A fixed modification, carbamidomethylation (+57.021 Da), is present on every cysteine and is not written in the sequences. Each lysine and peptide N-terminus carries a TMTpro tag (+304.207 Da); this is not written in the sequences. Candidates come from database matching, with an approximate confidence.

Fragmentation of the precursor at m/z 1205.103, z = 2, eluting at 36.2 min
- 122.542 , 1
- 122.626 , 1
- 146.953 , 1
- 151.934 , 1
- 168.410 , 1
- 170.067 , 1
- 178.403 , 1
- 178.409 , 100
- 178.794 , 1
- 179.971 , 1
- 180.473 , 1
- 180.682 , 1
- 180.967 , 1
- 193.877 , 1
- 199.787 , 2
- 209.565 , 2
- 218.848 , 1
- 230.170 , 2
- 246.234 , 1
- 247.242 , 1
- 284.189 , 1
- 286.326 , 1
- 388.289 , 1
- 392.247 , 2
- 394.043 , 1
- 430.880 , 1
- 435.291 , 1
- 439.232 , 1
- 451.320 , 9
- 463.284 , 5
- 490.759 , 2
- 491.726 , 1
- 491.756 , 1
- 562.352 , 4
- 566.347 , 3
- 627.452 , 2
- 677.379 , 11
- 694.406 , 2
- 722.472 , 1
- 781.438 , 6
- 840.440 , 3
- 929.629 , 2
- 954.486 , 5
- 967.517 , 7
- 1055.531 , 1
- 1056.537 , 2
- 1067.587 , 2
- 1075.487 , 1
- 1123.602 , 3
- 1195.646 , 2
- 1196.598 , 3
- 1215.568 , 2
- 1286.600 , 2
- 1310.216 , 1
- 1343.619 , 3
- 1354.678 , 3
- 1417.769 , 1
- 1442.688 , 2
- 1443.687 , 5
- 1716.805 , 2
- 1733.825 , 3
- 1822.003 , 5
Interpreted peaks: 451.320 (y(1)); 566.347 (y(2)); 694.406 (y(3)); 781.438 (y(4)); 967.517 (y(5)); 1123.602 (y(7)); 1354.678 (y(9)); 392.247 (b(1)); 463.284 (b(2)); 562.352 (b(3)); 677.379 (b(4)); 840.440 (b(5)); 954.486 (b(6)); 1055.531 (b(7)); 1215.568 (b(8)); 1286.600 (b(9)); 1343.619 (b(10)); 1442.688 (b(11)); 435.291 (a(2)); 1196.598 (p-NH3++); 1056.537 (b(7) isotope)
Potential peptides:
#1 SAVDYNTCAGVWSQDK (99%)
Modifications: only the fixed ones; Chemical formula: C92[13C]14H163N23[15N]4O34S; Calculated monoisotopic mass: 2408.1928 Da; Intensity explained: 33%; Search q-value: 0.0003; Protein's organism: Homo sapiens

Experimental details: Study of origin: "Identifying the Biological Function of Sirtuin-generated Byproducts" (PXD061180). The sample was obtained from Homo sapiens. The proteins were cleaved with trypsin. How were the spectra acquired? On Orbitrap Fusion Lumos, using HCD.